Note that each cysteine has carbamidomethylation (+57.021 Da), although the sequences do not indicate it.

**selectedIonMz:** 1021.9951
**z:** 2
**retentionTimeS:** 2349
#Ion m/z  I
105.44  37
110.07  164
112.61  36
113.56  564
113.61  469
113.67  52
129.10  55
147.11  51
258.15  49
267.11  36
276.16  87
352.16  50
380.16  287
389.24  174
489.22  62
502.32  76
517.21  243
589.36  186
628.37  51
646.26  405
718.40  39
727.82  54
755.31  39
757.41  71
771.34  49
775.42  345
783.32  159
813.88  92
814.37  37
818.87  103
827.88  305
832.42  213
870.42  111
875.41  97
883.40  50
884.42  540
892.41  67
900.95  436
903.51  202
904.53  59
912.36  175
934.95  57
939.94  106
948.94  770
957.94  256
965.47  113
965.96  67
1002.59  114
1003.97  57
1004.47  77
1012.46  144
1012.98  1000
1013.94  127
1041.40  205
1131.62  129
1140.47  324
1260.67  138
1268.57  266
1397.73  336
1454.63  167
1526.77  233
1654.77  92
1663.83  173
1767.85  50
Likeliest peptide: (+42.01)-AEHHEHEEVKGESLLEK
Conf.: near certain
Alternatives: nothing close
Modifications: acetylation on the N-terminus
Error: +2.5 ppm
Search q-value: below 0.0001
Residues whose order the peaks leave open: none
Explained peaks:
147.11 y1
276.16 y2
389.24 y3
502.32 y4
589.36 y5
718.40 y6
775.42 y7
903.51 y8
1002.59 y9
1131.62 y10
1260.67 y11
1397.73 y12
1526.77 y13
1663.83 y14
832.42 y14++
900.95 y15++
965.47 y16++
380.16 b3
517.21 b4
646.26 b5
783.32 b6
912.36 b7
1041.40 b8
1140.47 b9
1268.57 b10
1454.63 b12
727.82 b12++
771.34 b13++
827.88 b14++
884.42 b15++
948.94 b16++
129.10 y1-H2O
258.15 y2-H2O
757.41 y7-H2O
818.87 b14-H2O++
875.41 b15-H2O++
939.94 b16-H2O++
352.16 a3
489.22 a4
1012.98 parent-H2O++
267.11 internal-EH
110.07 imm(H)

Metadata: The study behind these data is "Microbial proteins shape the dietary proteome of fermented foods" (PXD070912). The sample: material: tempeh; extract: SDS lysate, S-Trap tryptic peptides. The digesting enzyme was trypsin. Fragment spectra were generated by HCD and measured on Orbitrap Exploris 480.